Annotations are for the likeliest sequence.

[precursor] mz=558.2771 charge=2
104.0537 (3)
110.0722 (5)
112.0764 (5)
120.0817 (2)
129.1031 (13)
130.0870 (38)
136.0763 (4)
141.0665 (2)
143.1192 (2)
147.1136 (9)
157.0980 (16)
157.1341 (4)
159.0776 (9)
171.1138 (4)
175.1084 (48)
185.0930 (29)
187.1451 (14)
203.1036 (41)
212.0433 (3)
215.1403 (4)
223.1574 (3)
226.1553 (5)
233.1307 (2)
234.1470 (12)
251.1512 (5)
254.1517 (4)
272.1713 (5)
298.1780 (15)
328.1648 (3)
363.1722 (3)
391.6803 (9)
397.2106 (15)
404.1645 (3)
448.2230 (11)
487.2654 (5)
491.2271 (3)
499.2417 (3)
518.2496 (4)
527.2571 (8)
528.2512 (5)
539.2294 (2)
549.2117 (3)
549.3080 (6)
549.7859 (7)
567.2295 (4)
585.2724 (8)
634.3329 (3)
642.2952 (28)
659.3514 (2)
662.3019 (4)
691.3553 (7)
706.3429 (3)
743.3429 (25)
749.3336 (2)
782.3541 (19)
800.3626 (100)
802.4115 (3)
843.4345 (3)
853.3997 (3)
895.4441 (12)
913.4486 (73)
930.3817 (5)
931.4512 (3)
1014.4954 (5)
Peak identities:
147.1136 → y1 +K
234.1470 → y2 +S
397.2106 → y3 +Y
528.2512 → y4 +M
585.2724 → y5 +G
642.2952 → y6 +G
743.3429 → y7 +T
800.3626 → y8 +G
913.4486 → y9 +L
1014.4954 → y10 +T
203.1036 → b2 +TT
129.1031 → y1-H2O
130.0870 → y1-NH3
363.1722 → y7-H2O++
782.3541 → y8-H2O
391.6803 → y8-H2O++
895.4441 → y9-H2O
448.2230 → y9-H2O++
499.2417 → y10-NH3++
185.0930 → b2-H2O
298.1780 → b3-H2O
175.1084 → a2
141.0665 → int GT-H2O
143.1192 → int LG-CO
159.0776 → int GT
171.1138 → int LG
187.1451 → int TL-CO
215.1403 → int TL
104.0537 → Imm-M
136.0763 → Imm-Y
Leading candidate: TTLGTGGMYSK
Estimated confidence: firm
Formula: C47H78N12O17S
Calculated monoisotopic mass: 1114.5329 Da
Mass error: +6.1 ppm
Bonds covered: 10 of 10
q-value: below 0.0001
Protein match: Glutamate 5-kinase (proB, A0A4P6HXC3)
Location: 219-229
Precursor neutral mass: 1114.540 Da

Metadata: The sample: material: cells; genotype: wild type; treatment: electron donor: methanol; dose: 20 mM; medium: sulfate basal medium with cobalt and vitamin B12; time: mid-exponential phase. The protein sample was treated with trypsin for digestion. Instrument: Orbitrap Exploris 480 (fragmentation by HCD).